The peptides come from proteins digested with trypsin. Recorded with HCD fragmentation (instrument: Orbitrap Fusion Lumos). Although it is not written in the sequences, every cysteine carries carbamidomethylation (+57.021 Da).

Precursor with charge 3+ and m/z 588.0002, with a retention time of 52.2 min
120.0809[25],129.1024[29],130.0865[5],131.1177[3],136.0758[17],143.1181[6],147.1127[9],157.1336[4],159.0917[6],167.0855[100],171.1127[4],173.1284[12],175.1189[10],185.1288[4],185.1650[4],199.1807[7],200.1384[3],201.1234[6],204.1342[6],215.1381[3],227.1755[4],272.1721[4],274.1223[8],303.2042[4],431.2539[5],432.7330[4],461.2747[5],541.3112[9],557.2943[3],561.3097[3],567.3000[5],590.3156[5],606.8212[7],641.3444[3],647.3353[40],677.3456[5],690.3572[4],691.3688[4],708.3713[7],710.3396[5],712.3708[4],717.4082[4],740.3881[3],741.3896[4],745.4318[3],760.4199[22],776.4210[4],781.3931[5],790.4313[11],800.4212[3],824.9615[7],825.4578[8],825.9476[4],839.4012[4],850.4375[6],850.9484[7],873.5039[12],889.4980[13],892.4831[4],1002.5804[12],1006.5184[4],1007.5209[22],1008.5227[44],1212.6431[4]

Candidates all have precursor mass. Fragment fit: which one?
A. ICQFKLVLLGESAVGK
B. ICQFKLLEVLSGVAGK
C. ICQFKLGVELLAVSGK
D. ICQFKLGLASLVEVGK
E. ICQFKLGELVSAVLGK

ICQFKLVLLGESAVGK, choice A. Tally of matched b and y ions: 14 for A, 7 for B, 7 for C, 7 for D and 6 for E.

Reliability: confident
Annotated peaks: imm(F) at 120.0809 | y1-18 at 129.1024 | y1-17 at 130.0865 | y1 at 147.1127 | y2 at 204.1342 | b2 at 274.1223 | y3 at 303.2042 | y5 at 461.2747 | y6 at 590.3156 | y7 at 647.3353 | b5 at 677.3456 | y8 at 760.4199 | b6 at 790.4313 | y15^2 at 824.9615 | y15^2 M+1 at 825.4578 | y9 at 873.5039 | b7 at 889.4980 | b8 at 1002.5804